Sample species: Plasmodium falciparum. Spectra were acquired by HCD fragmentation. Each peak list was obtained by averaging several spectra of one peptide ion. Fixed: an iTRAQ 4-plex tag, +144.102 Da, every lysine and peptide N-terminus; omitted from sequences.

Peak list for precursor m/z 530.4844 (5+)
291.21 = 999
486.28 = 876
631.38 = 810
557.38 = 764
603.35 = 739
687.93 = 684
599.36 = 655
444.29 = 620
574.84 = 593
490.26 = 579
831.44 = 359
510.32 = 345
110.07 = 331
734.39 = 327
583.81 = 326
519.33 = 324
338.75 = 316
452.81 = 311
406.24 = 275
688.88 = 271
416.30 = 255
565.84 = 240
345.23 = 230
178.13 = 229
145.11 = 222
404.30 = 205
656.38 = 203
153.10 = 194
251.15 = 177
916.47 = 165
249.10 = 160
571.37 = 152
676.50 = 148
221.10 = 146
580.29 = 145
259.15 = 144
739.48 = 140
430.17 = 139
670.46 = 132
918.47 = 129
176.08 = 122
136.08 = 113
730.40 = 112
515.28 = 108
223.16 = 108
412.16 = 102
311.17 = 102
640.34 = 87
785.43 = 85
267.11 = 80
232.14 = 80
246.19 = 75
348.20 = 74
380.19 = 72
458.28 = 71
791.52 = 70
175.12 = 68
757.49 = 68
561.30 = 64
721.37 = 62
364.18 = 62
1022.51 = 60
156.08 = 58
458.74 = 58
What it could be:
  NINLMYEHIPIHIMEHLDK - very strong
Modified residues: only the fixed ones
Calculated monoisotopic mass: 2647.3858 Da
Share of listed intensity explained: 39%
Bond coverage: 16 of 18
Order not fixed by the main ion series: I2-N3, Y6-E7
Peak annotations:
110.07 → immonium H
136.08 → immonium Y
145.11 → cleaved tag
259.15 → b1
291.21 → y1
348.20 → internal HIP
380.19 → internal EHI
406.24 → y2
412.16 → internal YEH-18
430.17 → internal YEH
458.28 → a3
458.74 → y6^2
486.28 → b3
515.28 → y7^2
519.33 → y3
571.37 → a4
580.29 → b8^2
583.81 → y8^2
599.36 → b4
640.34 → y9^2
656.38 → y4
688.88 → y10^2
721.37 → internal PIHIME
730.40 → b5
785.43 → y5
916.47 → y6
1022.51 → b7